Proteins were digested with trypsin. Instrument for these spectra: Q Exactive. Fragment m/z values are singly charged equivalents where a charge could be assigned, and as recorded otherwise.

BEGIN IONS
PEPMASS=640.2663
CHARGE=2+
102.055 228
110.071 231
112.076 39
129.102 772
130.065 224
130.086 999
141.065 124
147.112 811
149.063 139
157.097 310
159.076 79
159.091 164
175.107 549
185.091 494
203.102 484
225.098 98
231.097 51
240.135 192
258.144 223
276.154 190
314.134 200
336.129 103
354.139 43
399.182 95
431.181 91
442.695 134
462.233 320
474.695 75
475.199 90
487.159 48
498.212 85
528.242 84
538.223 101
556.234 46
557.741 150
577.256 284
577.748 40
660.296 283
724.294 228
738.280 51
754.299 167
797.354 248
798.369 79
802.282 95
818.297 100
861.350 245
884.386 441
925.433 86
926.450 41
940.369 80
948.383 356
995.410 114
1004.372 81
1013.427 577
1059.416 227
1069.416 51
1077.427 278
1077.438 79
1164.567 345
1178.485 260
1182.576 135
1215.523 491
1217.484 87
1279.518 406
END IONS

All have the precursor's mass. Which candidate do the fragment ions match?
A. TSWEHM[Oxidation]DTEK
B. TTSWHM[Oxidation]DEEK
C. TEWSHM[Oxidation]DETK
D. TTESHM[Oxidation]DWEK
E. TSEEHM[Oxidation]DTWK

Option: D; peptide: TTESHM[Oxidation]DWEK. The number of matched b and y ions is 4 for A, 6 for B, 3 for C, 14 for D and 2 for E.

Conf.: 99%
Peak annotations: imm E (102.055), imm H (110.071), y1-H2O (129.102), y1-NH3 (130.086), y1 (147.112), imm W (159.091), a2 (175.107), b2-H2O (185.091), b2 (203.102), internal-SH (225.098), internal-TE (231.097), y2-H2O (258.144), y2 (276.154), b3-H2O (314.134), y5-NH3++ (354.139), y6-CH4SO++ (399.182), y6++ (431.181), y7-CH4SO++ (442.695), y3 (462.233), y7++ (474.695), internal-SHM[Oxidation]D (487.159), a5 (528.242), b5-H2O (538.223), b5 (556.234), y4 (577.256), y5-CH4SO (660.296), y5 (724.294), b7-CH4SO (754.299), y6-CH4SO (797.354), b7 (818.297), y6 (861.350), y7-CH4SO (884.386), b8-CH4SO (940.369), y7 (948.383), b8 (1004.372), y8-CH4SO (1013.427), y8-H2O (1059.416), b9-CH4SO (1069.416), y8 (1077.427), parent (1279.518)